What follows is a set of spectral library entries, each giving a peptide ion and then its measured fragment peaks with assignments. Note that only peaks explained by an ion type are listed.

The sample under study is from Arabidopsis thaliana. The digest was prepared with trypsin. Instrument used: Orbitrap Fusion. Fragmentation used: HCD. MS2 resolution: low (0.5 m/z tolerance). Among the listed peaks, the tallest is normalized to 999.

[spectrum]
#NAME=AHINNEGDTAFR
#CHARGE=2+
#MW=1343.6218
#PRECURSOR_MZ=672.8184
209.18; 999 b2 / 322.28; 284 y2 or b3 / 393.24; 28 y3 / 436.37; 41 b4 / 494.27; 173 y4 / 495.22; 71 y4 M+1
550.31; 24 b5 / 609.36; 21 y5 / 637.26; 163 y11++ / 662.27; 16 b6-NH3 / 666.31; 147 y6 / 667.30; 48 y6 M+1
679.26; 26 b6 / 795.36; 74 y7 / 796.32; 33 y7 M+1 / 851.35; 28 b8 / 909.43; 141 y8 / 910.41; 46 y8 M+1
1006.42; 107 b10-NH3 or y9-NH3 / 1023.45; 619 y9 / 1024.58; 334 y9 M+1 / 1119.48; 70 y10-NH3 / 1120.50; 29 y10-NH3 M+1 / 1136.51; 596 y10
1137.60; 426 y10 M+1
Posterior probability: 0.99

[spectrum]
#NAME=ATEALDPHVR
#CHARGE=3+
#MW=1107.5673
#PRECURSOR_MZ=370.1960
206.18; 219 y3++ / 235.10; 159 b5-H2O++ or b5-NH3++ / 254.73; 544 y4++ / 274.15; 219 y2 / 284.06; 46 b3-H2O / 302.11; 70 b3
411.34; 340 y3 / 412.30; 80 y3 M+1 / 508.28; 999 y4 / 509.41; 275 y4 M+1 / 623.23; 114 y5 / 807.43; 48 y7
Posterior probability: 0.99

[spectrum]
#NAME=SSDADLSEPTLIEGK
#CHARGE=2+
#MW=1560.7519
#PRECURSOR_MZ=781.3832
204.07; 215 y2 / 272.11; 295 b3-H2O / 290.13; 370 b3 / 315.22; 196 y3-H2O / 343.14; 71 b4-H2O / 361.10; 133 b4
446.28; 213 y4 / 447.14; 72 y4 M+1 / 458.18; 164 b5-H2O / 476.16; 307 b5 / 559.30; 136 y5 / 561.32; 95 a6
571.20; 83 b6-H2O / 589.30; 113 b6 / 658.29; 57 b7-H2O / 739.49; 73 y7-H2O / 757.42; 999 y7 / 758.39; 452 y7 M+1
886.47; 271 y8 / 887.49; 100 y8 M+1 / 973.49; 974 y9 / 974.51; 513 y9 M+1 / 1086.58; 290 y10 / 1087.57; 151 y10 M+1
1201.58; 284 y11 / 1202.64; 108 y11 M+1 / 1272.59; 104 y12 / 1273.61; 78 y12 M+1
Posterior probability: 0.99